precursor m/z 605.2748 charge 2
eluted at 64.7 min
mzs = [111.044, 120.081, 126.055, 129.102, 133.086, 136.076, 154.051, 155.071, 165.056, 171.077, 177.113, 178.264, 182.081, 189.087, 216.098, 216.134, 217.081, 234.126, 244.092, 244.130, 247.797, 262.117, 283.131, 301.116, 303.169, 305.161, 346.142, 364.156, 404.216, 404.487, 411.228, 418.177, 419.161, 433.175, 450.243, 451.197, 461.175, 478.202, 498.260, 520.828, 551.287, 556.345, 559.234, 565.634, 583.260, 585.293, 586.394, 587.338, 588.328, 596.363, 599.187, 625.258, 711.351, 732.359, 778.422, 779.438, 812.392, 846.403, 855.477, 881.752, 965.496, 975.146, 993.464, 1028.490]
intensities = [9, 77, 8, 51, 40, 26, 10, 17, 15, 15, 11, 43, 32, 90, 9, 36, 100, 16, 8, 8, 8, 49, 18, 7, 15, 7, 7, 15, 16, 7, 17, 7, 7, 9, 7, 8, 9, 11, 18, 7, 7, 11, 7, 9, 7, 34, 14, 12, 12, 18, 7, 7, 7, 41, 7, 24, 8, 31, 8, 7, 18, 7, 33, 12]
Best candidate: SEFNFSSKTY [99%]
Mods: none; Molecular formula: C55H76N12O19; Bonds covered: 8 of 9; Organism: Homo sapiens; Observed mass: 1208.535 Da
Peak assignments:
* 120.08 = Imm-F
* 136.08 = Imm-Y
* 182.08 = y1
* 189.09 = a2
* 216.13 = int. SK
* 217.08 = b2
* 283.13 = y2
* 303.17 = int. SSK
* 346.14 = b3-H2O
* 364.16 = b3
* 404.22 = int. SSKT
* 411.23 = y3
* 461.18 = b4-NH3
* 478.20 = b4
* 498.26 = y4
* 585.29 = y5
* 625.26 = b5
* 732.36 = y6
* 846.40 = y7
* 993.46 = y8
* 1028.49 = b9

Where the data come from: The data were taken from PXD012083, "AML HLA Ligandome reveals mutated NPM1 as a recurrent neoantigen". Taxon: Homo sapiens. The sample: clinical group: acute myeloid leukemia; extract: HLA-bound peptides (immunoprecipitation). The peptides under study were measured in the absence of a protease digestion step. The technique used to fragment the peptides was HCD.